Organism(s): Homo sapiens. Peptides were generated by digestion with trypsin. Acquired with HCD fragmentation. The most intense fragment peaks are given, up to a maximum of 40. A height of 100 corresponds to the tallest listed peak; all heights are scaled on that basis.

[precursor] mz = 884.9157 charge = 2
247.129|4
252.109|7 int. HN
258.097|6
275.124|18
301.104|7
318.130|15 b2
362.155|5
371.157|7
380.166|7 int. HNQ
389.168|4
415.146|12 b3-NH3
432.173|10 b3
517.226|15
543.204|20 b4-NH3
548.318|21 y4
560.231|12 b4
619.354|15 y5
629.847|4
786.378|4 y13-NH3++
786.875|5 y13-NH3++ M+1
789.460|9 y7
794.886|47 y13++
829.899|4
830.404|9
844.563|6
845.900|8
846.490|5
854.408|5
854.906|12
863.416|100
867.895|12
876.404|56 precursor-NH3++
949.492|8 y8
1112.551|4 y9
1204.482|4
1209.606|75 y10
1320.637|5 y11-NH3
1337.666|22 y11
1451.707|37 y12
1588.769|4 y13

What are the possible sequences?
(carb)-HHNQPYC(cam)GIAPYIR
Estimated probability: 99%

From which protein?
U1 small nuclear ribonucleoprotein 70 kDa (SNRNP70, P08621), residues 33 to 46.

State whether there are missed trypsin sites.
Count: 0.

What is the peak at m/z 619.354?
The ion at m/z 619.354 is y5, corresponding to the last 5 residues (APYIR), charge 1+.